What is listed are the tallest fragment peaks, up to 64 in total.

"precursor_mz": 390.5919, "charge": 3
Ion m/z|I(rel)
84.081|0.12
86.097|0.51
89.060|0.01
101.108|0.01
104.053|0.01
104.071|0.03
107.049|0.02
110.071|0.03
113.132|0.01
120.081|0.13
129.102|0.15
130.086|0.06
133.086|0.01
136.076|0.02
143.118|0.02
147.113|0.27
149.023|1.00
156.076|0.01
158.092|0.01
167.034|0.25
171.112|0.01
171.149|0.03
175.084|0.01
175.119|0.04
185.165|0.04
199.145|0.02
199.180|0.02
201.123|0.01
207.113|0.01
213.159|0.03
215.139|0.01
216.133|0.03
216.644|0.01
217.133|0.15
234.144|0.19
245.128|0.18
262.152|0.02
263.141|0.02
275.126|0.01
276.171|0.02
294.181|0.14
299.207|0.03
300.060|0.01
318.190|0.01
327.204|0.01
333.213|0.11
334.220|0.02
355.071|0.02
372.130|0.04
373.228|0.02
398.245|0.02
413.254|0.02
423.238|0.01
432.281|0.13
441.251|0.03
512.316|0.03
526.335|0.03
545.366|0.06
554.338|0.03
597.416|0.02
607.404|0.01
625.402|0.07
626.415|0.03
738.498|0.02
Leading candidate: VKGLGGLIVVSK (confident)
PTMs: none
Calculated monoisotopic mass: 1168.7543 Da
Precursor error: -0.4 ppm
Cleavages seen: 6 of 11
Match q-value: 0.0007
Species: Homo sapiens
Measured neutral mass: 1168.754 Da
Residues the ladder does not order: V1-G6
Labelled peaks: 84.081 imm. K-NH3; 86.097 imm. L/I; 101.108 imm. K; 129.102 y1-H2O; 130.086 y1-NH3; 147.113 y1; 216.133 y2-H2O; 216.644 y4++; 234.144 y2; 299.207 int(KGL); 333.213 y3; 432.281 y4; 512.316 b6; 545.366 y5; 625.402 b7

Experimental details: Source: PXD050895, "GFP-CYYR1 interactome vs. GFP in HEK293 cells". The sample analysed here came from Homo sapiens. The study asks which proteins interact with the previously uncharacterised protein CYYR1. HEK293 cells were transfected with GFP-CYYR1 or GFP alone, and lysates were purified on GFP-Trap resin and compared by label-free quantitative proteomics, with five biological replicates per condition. Sample conditions: strain: HEK293; material: cell lysate; extract: GFP-Trap affinity pull-down. The proteins underwent trypsin digestion. The peptide ions were fragmented by HCD; the mass spectrometer was Q Exactive HF-X.